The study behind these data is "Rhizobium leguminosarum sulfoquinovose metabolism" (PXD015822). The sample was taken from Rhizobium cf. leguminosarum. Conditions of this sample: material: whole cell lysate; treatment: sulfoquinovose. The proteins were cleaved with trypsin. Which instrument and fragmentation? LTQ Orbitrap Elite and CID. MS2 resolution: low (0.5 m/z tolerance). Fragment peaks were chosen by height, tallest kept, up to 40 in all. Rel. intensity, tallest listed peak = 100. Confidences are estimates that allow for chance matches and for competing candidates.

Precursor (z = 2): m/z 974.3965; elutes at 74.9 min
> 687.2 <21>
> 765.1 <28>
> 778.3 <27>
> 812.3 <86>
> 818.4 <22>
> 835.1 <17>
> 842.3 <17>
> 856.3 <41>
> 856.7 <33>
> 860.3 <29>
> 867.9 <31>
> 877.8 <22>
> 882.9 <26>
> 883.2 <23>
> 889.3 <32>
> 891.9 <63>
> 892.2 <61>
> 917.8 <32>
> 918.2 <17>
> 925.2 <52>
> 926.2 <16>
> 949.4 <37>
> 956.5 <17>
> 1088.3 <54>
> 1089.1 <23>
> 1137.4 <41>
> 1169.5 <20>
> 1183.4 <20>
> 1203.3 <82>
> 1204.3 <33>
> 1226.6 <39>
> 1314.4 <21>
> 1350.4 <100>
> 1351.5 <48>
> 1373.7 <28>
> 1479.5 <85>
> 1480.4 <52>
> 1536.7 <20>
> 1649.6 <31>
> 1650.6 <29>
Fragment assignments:
| m/z | ion |
|---|---|
| 765.1 | y6 |
| 925.2 | y7 +C(+57.02) |
| 1088.3 | y8 +Y |
| 1203.3 | y9 +D |
| 1350.4 | y10 +F |
| 1479.5 | y11 +E |
| 1649.6 | y13 +GI |
| 889.3 | y14++ +Q |
| 917.8 | y15++ +G |
| 860.3 | b8 |
| 1183.4 | b10 +YC(+57.02) |
| 856.3 | b14++ |
| 891.9 | b15++ +A |
| 842.3 | b8-H2O |
| 926.2 | y7 13C |
| 1089.1 | y8 13C |
| 1204.3 | y9 13C |
| 1351.5 | y10 13C |
| 1480.4 | y11 13C |
| 1650.6 | y13 13C |
ID: IGQGIEFDYC(+57.02)C(+57.02)C(+57.02)HAAF
Confidence: 99%
Chemical formula: C84H118N22O26S3; Intensity explained: 59%; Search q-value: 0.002; Specificity: one end was not made by the enzyme; Order not shown by the fragments: G4-I5, C11-A14